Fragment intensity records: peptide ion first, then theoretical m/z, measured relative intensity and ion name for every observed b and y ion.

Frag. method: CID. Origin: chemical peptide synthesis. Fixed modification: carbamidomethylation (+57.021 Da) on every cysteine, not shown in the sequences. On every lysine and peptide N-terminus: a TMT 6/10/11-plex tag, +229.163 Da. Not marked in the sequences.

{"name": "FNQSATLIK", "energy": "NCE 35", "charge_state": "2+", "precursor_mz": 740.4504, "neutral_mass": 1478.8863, "peaks": [[376.28,100,"y1"],[377.24,30,"b1"],[489.36,56,"y2"],[491.28,26,"b2"],[602.44,35,"y3"],[619.34,36,"b3"],[703.49,42,"y4"],[706.37,36,"b4"],[774.53,29,"y5"],[777.41,36,"b5"],[861.56,51,"y6"],[878.46,34,"b6"],[989.62,19,"y7"],[991.54,60,"b7"],[1103.66,56,"y8"],[1104.63,94,"b8"]]}

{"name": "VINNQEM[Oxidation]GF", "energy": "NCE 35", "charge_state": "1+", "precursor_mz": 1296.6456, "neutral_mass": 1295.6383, "peaks": [[442.32,11,"b2"],[556.37,16,"b3"],[670.41,24,"b4"],[741.29,3,"y6"],[798.47,42,"b5"],[855.33,4,"y7"],[927.51,100,"b6"],[968.41,12,"y8"],[1074.55,38,"b7"],[1131.57,27,"b8"]]}

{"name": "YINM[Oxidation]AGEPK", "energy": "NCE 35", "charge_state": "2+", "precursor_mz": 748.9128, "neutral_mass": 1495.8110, "peaks": [[365.72,8,"y5(2+)"],[376.28,6,"y1"],[393.23,19,"b1"],[473.33,100,"y2"],[506.32,16,"b2"],[602.37,3,"y3"],[620.36,13,"b3"],[659.39,16,"y4"],[730.43,18,"y5"],[767.40,7,"b4"],[838.43,10,"b5"],[877.47,4,"y6"],[895.45,4,"b6"],[991.51,13,"y7"],[1024.50,55,"b7"],[1104.59,7,"y8"],[1121.55,1,"b8"]]}

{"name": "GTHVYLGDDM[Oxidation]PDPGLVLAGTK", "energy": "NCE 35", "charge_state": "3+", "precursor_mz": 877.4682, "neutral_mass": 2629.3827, "peaks": [[312.69,5,"b4(2+)"],[359.74,5,"y5(2+)"],[376.28,39,"y1"],[450.76,5,"b6(2+)"],[477.32,9,"y2"],[525.30,9,"b3"],[534.34,66,"y3"],[536.78,9,"b8(2+)"],[542.85,23,"y9(2+)"],[594.30,34,"b9(2+)"],[600.36,9,"y10(2+)"],[605.38,55,"y4"],[624.37,9,"b4"],[648.89,23,"y11(2+)"],[667.82,39,"b10(2+)"],[716.34,7,"b11(2+)"],[718.47,73,"y5"],[722.41,9,"y12(2+)"],[773.86,100,"b12(2+)"],[779.92,2,"y13(2+)"],[787.43,20,"b5"],[817.53,70,"y6"],[822.38,11,"b13(2+)"],[837.43,14,"y14(2+)"],[850.89,43,"b14(2+)"],[865.95,18,"y15(2+)"],[900.51,20,"b6"],[907.44,84,"b15(2+)"],[922.49,7,"y16(2+)"],[930.62,11,"y7"],[956.97,89,"b16(2+)"],[957.54,9,"b7"],[987.64,7,"y8"],[1004.02,11,"y17(2+)"],[1013.51,82,"b17(2+)"],[1049.03,66,"b18(2+)"],[1053.55,2,"y18(2+)"],[1072.56,5,"b8"],[1077.54,20,"b19(2+)"],[1084.69,48,"y9"],[1122.08,5,"y19(2+)"],[1128.06,14,"b20(2+)"],[1187.59,16,"b9"],[1296.77,16,"y11"],[1334.62,25,"b10"],[1546.70,20,"b12"]]}

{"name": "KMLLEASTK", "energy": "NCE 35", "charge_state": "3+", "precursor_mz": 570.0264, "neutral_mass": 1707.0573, "peaks": [[294.22,7,"b1(2+)"],[359.74,21,"b2(2+)"],[376.28,17,"y1"],[416.28,41,"b3(2+)"],[472.82,25,"b4(2+)"],[477.32,12,"y2"],[537.34,100,"b5(2+)"],[572.86,4,"b6(2+)"],[587.43,2,"b1"],[616.38,16,"b7(2+)"],[635.39,30,"y4"],[666.90,5,"b8(2+)"],[718.47,2,"b2"],[764.44,21,"y5"],[831.55,2,"b3"],[877.52,13,"y6"],[944.64,2,"b4"],[990.60,3,"y7"],[1073.68,3,"b5"],[1121.64,2,"y8"],[1144.72,1,"b6"]]}

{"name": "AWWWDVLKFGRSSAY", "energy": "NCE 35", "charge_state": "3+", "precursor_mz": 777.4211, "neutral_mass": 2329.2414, "peaks": [[301.21,4,"b1"],[487.29,7,"b2"],[572.82,2,"y8(2+)"],[583.28,1,"y5"],[629.36,6,"y9(2+)"],[640.30,4,"y6"],[673.37,9,"b3"],[678.90,100,"y10(2+)"],[736.41,5,"y11(2+)"],[787.37,5,"y7"],[829.45,7,"y12(2+)"],[845.98,7,"b9(2+)"],[859.45,3,"b4"],[874.49,2,"b10(2+)"],[922.49,11,"y13(2+)"],[952.54,2,"b11(2+)"],[974.47,44,"b5"],[996.06,1,"b12(2+)"],[1015.53,15,"y14(2+)"],[1073.54,4,"b6"],[1075.09,1,"b14(2+)"],[1144.63,3,"y8"],[1186.62,2,"b7"],[1257.72,1,"y9"],[1356.78,1,"y10"],[1471.81,1,"y11"]]}